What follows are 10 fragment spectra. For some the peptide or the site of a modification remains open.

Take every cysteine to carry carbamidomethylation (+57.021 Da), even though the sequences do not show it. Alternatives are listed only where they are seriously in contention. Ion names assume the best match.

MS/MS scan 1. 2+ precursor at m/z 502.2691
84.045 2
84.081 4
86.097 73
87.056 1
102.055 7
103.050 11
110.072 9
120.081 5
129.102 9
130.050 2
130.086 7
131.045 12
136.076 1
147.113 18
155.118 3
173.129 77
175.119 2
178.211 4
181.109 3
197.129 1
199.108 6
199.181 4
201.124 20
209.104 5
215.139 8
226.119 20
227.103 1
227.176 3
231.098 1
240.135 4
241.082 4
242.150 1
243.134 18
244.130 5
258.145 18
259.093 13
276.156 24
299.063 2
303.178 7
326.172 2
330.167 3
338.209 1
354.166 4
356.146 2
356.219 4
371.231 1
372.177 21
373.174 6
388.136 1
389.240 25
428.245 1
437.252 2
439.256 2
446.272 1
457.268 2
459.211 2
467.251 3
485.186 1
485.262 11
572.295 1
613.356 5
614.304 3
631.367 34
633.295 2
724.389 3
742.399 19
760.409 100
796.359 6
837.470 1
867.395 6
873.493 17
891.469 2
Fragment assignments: 147.11 = y1 +K | 276.16 = y2 +E | 389.24 = y3 +I | 631.37 = y5 +EI | 760.41 = y6 +E | 873.49 = y7 +L | 437.25 = y7(2+) | 130.05 = b1 +[Acetyl]-S | 243.13 = b2 +L | 372.18 = b3 +E | 614.30 = b5 +EI | 129.10 = y1-H2O | 130.09 = y1-NH3 | 258.15 = y2-H2O | 371.23 = y3-H2O | 613.36 = y5-H2O | 742.40 = y6-H2O | 428.25 = y7-H2O(2+) | 354.17 = b3-H2O | 102.06 = a1 | 215.14 = a2 | 199.18 = internal-II-CO | 227.18 = internal-II | 231.10 = internal-EE-CO | 241.08 = internal-EE-H2O | 259.09 = internal-EE | 338.21 = internal-EII-H2O | 356.22 = internal-EII | 485.26 = internal-LEEI | 84.05 = E-H2O immonium | 84.08 = K-NH3 immonium | 86.10 = L/I immonium | 373.17 = b3 iso1
Likeliest peptide: [Acetyl]-SLEEIIEK isolated at M+1
Assignment confidence: 90%
Cleavages seen: 6 of 7

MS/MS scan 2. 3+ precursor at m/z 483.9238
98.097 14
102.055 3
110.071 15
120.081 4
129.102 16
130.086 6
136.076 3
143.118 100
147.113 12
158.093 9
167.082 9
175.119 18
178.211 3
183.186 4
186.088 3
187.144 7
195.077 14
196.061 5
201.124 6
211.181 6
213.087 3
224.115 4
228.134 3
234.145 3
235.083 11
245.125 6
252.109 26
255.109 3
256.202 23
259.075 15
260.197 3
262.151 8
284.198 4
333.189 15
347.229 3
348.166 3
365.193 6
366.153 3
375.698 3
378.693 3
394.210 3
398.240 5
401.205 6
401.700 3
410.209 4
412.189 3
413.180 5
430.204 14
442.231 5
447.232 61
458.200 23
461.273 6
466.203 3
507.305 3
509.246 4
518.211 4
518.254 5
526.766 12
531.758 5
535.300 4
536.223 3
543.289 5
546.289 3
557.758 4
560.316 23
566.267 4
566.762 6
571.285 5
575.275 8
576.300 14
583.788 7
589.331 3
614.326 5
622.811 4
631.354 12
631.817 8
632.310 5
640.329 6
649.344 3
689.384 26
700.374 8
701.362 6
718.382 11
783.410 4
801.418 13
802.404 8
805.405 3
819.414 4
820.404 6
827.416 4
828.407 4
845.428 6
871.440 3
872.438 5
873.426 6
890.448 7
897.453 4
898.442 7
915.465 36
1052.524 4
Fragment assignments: 147.11 = y1 +K | 819.41 = y7 | 410.21 = y7(2+) | 890.45 = y8 +A | 583.79 = y10(2+) +FE | 640.33 = y11(2+) +L | 284.20 = b2 +[Acetyl]-KL | 560.32 = b4 +FE | 631.35 = b5 +A | 718.38 = b6 +S | 129.10 = y1-H2O | 130.09 = y1-NH3 | 801.42 = y7-H2O | 802.40 = y7-NH3 | 401.21 = y7-H2O(2+) | 401.70 = y7-NH3(2+) | 872.44 = y8-H2O | 873.43 = y8-NH3 | 575.28 = y10-NH3(2+) | 631.82 = y11-NH3(2+) | 543.29 = b4-NH3 | 614.33 = b5-NH3 | 700.37 = b6-H2O | 701.36 = b6-NH3 | 143.12 = a1 | 256.20 = a2 | 102.06 = E immonium | 120.08 = F immonium | 632.31 = y11-NH3(2+) iso1
Likeliest peptide: [Acetyl]-KLFEASEEVIN[Deamidated]K
Assignment confidence: 90%
Cleavages seen: 6 of 11

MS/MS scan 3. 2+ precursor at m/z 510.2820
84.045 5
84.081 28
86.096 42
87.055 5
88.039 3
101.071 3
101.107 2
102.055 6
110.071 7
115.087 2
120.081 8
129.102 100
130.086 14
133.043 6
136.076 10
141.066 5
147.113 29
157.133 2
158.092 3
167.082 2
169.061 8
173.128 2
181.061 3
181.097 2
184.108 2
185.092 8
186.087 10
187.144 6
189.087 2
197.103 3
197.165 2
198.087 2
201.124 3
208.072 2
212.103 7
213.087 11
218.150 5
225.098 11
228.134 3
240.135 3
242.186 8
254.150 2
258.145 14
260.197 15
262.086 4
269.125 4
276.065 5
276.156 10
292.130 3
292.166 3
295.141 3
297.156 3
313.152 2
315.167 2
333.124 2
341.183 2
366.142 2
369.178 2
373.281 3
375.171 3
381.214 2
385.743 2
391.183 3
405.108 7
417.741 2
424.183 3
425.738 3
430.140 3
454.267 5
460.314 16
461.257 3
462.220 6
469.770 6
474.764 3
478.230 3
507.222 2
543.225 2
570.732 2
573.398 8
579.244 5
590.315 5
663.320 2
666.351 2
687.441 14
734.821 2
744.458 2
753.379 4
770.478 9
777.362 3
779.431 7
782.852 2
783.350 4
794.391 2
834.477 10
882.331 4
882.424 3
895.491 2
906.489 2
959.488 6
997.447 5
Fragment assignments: 147.11 = y1 +K | 260.20 = y2 +L | 373.28 = y3 +I | 460.31 = y4 +S | 573.40 = y5 +L | 687.44 = y6 +N | 834.48 = y7 +M[Oxidation] | 417.74 = y7(2+) | 474.76 = y8(2+) +N | 186.09 = b2 +AN | 333.12 = b3 +M[Oxidation] | 129.10 = y1-H2O | 130.09 = y1-NH3 | 242.19 = y2-H2O | 770.48 = y7-CH4SO | 385.74 = y7-CH4SO(2+) | 169.06 = b2-NH3 | 269.13 = b3-CH4SO | 430.14 = b4-NH3 | 543.23 = b5-NH3 | 158.09 = a2 | 297.16 = internal-NLS-H2O | 315.17 = internal-NLS | 375.17 = internal-M[Oxidation]NL | 84.08 = K-NH3 immonium | 86.10 = L/I immonium | 87.06 = N immonium | 101.11 = K immonium
Likeliest peptide: ANM[Oxidation]NLSILK
Assignment confidence: 99%
Cleavages seen: 8 of 8

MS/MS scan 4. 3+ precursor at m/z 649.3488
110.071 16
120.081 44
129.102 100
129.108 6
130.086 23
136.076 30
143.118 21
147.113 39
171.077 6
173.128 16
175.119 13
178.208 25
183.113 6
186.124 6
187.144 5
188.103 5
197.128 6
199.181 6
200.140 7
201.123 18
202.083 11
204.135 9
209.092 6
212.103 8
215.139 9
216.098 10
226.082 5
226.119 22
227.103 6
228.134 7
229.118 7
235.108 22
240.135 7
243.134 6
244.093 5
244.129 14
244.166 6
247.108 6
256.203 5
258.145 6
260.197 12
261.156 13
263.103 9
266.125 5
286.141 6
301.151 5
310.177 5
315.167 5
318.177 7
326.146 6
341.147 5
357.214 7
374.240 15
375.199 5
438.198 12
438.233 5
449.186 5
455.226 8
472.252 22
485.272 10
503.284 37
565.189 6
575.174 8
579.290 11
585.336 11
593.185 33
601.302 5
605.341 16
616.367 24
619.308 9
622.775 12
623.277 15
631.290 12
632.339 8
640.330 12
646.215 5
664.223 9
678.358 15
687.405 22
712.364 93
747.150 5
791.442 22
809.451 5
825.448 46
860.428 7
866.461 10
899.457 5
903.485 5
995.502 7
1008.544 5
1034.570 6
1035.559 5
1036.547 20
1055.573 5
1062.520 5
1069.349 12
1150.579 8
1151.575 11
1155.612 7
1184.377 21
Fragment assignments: none made
Likeliest peptide: no peptide assigned

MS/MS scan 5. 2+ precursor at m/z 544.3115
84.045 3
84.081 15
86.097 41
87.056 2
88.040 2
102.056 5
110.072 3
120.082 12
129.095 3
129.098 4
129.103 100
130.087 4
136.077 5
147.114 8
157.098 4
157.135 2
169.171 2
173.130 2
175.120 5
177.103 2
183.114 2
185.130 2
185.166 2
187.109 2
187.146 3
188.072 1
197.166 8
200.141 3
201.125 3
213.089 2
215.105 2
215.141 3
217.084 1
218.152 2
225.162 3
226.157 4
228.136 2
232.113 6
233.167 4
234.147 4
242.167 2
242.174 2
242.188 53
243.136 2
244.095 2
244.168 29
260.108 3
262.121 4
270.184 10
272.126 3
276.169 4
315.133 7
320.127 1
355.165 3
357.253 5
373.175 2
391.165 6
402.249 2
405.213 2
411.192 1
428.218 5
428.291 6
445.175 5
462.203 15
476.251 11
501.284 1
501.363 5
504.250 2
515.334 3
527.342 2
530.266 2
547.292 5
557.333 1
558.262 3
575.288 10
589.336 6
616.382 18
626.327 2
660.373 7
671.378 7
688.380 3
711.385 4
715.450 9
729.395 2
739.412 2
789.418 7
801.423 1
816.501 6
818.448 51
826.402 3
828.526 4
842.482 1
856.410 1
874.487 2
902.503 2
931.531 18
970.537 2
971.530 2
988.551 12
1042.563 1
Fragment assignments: 147.11 = y1 +K | 244.17 = y2 +P | 357.25 = y3 +I | 428.29 = y4 +A | 818.45 = y7 +N[Deamidated]KM[Oxidation] | 931.53 = y8 +I | 129.10 = y1-H2O | 130.09 = y1-NH3 | 226.16 = y2-H2O | 801.42 = y7-NH3 | 391.17 = internal-N[Deamidated]KM[Oxidation] | 462.20 = internal-N[Deamidated]KM[Oxidation]A | 504.25 = internal-IN[Deamidated]KM[Oxidation] | 84.08 = K-NH3 immonium | 86.10 = L/I immonium
Likeliest peptide: [Acetyl]-LIN[Deamidated]KM[Oxidation]AIPK isolated at M+1
Assignment confidence: 90%
Cleavages seen: 6 of 8

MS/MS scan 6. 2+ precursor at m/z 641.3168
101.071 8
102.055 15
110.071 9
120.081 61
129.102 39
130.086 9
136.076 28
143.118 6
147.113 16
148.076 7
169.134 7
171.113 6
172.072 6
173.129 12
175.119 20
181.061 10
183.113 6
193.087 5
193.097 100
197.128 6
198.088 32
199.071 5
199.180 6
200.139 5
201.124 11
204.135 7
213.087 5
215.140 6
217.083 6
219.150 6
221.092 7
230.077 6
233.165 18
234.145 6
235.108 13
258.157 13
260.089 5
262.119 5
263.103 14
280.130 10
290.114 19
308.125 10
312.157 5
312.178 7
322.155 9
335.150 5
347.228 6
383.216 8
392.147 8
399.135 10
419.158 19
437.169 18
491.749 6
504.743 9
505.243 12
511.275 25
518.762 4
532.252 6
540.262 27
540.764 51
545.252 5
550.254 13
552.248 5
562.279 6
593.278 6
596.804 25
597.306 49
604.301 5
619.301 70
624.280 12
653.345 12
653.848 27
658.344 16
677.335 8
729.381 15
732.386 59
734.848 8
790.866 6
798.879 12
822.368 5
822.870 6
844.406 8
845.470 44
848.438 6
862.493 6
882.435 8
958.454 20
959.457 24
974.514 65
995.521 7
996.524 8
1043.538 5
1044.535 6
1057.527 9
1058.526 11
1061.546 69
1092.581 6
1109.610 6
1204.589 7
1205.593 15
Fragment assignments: none made
Likeliest peptide: no reliable match

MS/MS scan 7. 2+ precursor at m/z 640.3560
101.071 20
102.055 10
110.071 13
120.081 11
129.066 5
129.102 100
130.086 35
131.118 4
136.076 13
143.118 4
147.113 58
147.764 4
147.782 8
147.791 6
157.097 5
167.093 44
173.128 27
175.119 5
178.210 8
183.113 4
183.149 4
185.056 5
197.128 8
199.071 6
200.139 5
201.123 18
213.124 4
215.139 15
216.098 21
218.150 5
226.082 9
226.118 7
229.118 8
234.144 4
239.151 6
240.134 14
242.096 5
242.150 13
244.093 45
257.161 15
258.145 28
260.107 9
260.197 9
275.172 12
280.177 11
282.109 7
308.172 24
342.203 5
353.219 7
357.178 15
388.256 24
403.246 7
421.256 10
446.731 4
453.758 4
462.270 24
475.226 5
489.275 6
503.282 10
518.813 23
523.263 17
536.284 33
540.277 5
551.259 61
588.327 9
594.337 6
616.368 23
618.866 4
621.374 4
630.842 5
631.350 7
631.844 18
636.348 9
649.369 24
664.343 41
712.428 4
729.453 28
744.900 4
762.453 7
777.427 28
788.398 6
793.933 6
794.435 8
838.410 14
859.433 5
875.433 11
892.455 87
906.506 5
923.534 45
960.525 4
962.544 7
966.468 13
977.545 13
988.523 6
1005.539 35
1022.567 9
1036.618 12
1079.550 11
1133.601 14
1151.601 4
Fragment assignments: none made
Likeliest peptide: not identified

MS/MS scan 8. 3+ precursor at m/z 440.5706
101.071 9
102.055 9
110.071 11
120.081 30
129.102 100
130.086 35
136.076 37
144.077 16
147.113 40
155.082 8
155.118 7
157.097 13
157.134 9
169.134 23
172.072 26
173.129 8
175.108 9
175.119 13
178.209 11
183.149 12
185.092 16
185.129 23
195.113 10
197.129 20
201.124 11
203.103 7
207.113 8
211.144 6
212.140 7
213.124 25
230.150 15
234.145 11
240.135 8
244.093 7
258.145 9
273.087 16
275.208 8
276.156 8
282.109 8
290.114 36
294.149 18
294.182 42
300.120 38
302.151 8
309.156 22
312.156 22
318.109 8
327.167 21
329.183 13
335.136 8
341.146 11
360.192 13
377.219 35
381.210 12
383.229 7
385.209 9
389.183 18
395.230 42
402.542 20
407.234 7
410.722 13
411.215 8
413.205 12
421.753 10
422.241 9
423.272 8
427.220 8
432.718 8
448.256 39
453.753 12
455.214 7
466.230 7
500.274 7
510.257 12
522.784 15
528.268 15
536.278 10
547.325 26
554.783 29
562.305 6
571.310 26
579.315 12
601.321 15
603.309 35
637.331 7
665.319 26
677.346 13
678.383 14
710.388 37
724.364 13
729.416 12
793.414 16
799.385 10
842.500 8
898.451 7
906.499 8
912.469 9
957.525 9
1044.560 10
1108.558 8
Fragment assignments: 147.11 = y1 +K | 294.15 = y2 +M[Oxidation] | 407.23 = y3 +I | 536.28 = y4 +E | 665.32 = y5 +E | 793.41 = y6 +K | 906.50 = y7 +L | 453.75 = y7(2+) | 1108.56 = y9 +SD | 554.78 = y9(2+) | 603.31 = y10(2+) +P | 402.54 = y10(3+) | 211.14 = b2 +LP | 413.21 = b4 +SD | 912.47 = b8 | 129.10 = y1-H2O | 130.09 = y1-NH3 | 230.15 = y2-CH4SO | 601.32 = y5-CH4SO | 729.42 = y6-CH4SO | 842.50 = y7-CH4SO | 421.75 = y7-CH4SO(2+) | 957.53 = y8-CH4SO | 1044.56 = y9-CH4SO | 522.78 = y9-CH4SO(2+) | 571.31 = y10-CH4SO(2+) | 183.15 = a2 | 385.21 = a4 | 102.06 = E immonium
Likeliest peptide: LPSDLKEEIM[Oxidation]K isolated at M+1
Assignment confidence: 99%
Cleavages seen: 9 of 10

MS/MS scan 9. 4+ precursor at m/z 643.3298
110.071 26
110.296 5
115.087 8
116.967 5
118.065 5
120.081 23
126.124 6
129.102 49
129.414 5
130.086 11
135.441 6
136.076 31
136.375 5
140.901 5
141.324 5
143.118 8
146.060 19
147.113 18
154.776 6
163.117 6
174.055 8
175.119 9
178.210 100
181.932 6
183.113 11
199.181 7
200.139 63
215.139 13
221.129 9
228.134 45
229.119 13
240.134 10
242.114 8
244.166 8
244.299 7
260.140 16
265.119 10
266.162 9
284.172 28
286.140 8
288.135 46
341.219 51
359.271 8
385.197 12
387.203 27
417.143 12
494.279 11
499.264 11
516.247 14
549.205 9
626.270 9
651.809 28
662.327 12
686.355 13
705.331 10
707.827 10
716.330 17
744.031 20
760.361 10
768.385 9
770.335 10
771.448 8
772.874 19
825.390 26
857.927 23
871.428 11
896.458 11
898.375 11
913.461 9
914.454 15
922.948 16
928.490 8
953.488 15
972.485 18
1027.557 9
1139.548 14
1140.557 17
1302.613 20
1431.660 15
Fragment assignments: none made
Likeliest peptide: no confident match

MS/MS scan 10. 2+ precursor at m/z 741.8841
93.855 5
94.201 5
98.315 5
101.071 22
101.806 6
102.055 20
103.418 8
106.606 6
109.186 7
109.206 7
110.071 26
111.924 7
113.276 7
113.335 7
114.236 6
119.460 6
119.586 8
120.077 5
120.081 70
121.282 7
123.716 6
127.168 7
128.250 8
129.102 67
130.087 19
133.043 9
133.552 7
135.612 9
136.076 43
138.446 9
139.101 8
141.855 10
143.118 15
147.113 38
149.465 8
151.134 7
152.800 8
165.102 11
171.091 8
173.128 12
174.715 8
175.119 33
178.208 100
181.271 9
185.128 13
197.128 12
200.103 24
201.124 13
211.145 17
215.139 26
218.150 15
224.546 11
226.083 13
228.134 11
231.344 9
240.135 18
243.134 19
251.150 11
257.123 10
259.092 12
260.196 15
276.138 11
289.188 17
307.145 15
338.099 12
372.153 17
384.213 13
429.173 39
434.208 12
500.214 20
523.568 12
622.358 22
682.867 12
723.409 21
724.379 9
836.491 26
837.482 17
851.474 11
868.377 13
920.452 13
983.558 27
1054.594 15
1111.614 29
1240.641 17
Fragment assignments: 147.11 = y1 +K | 218.15 = y2 +A | 289.19 = y3 +A | 622.36 = y6 +GYI | 723.41 = y7 +T | 836.49 = y8 +L | 983.56 = y9 +F | 1054.59 = y10 +A | 1111.61 = y11 +G | 1240.64 = y12 +E | 429.17 = b4 | 129.10 = y1-H2O | 130.09 = y1-NH3 | 201.12 = y2-NH3 | 276.14 = internal-GAF | 102.06 = E immonium | 120.08 = F immonium | 136.08 = Y immonium | 837.48 = y8 iso1
Likeliest peptide: [Acetyl]-AQ[Deamidated]EGAFLTGYIAAK
Assignment confidence: 80%
Not ruled out: [Acetyl]-AQEGAFLTGYIAAK isolated at M+1 (10%)

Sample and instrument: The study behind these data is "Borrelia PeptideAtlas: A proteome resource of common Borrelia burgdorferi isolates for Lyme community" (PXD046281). The sample was taken from Borreliella burgdorferi.